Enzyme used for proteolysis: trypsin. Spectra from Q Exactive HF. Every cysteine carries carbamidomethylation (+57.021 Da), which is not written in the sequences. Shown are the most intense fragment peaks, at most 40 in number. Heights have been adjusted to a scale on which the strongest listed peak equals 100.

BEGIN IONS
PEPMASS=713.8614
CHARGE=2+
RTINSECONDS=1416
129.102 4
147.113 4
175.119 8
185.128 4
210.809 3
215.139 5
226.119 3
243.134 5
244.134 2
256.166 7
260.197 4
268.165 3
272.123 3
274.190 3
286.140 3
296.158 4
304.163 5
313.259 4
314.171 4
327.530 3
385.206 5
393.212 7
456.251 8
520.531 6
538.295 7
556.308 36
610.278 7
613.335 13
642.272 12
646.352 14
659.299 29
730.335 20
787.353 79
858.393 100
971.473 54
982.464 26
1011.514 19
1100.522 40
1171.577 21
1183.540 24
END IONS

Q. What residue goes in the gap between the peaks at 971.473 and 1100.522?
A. The difference is 129.049, which corresponds to glutamate (E), residue mass 129.043.

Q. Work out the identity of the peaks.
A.
  175.119 y1 +R
  304.163 y2 +E
  659.299 y5 +PEE
  730.335 y6 +A
  787.353 y7 +G
  858.393 y8 +A
  971.473 y9 +L
  1100.522 y10 +E
  1171.577 y11 +A
  185.128 b2 +AL
  256.166 b3 +A
  456.251 b5 +AE
  642.272 y5-NH3
  215.139 int EL-CO
  226.119 int GAP
  243.134 int EL
  272.123 int AAE
  296.158 int AEL-H2O
  314.171 int AEL
  385.206 int LAAE

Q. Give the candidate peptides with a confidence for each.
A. ALAAELAGAPEEER
Match probability: 99%

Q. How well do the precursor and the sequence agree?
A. Expected m/z 713.8623; deviation -1.2 ppm.

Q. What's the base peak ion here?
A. The ion at m/z 858.393 is y8, corresponding to the last 8 residues (AGAPEEER), charge 1+.

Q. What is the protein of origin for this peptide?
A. Sas10 C-terminal domain-containing protein (CHLRE_09g394399v5, A0A2K3DEF5), residues 494 to 507.

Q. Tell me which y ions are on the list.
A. y1, y2, y5, y6, y7, y8, y9, y10 and y11.